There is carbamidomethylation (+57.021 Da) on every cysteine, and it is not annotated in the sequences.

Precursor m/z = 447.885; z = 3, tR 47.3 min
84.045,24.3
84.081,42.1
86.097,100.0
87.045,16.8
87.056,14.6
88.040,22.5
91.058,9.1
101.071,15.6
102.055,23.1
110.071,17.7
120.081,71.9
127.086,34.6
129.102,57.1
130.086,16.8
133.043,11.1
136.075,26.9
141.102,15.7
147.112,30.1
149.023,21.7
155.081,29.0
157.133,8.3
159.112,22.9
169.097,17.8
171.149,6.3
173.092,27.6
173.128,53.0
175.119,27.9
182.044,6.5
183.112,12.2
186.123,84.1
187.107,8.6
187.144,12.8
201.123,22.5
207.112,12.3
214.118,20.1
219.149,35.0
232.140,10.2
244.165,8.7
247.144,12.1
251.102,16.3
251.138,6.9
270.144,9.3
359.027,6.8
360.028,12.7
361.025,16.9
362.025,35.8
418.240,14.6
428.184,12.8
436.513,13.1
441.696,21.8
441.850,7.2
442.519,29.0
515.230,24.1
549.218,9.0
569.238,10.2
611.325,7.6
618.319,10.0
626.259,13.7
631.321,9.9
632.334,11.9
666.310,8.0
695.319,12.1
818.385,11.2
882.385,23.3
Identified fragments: 84.045 = imm E-H2O | 84.081 = imm K-NH3 | 87.056 = a1+ | 88.040 = imm D | 102.055 = imm E | 120.081 = imm F | 129.102 = y1-H2O+ | 130.086 = y1-NH3+ | 147.112 = y1+ | 186.123 = a2+ | 214.118 = b2+ | 441.696 = y7++ | 515.230 = y8++ | 666.310 = y5+ | 818.385 = y7-CH4SO+ | 882.385 = y7+
Sequences that fit:
- NVVFSEDEM(+15.99)KK [medium, 70%]
Observed mass: 1340.633 Da

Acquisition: The biological material was derived from Homo sapiens. Sample conditions: material: liver tissue; extract: insoluble fraction (RIPA pellet re-extraction). The protease used was trypsin. MS2 spectra: HCD, acquired on Q Exactive Plus.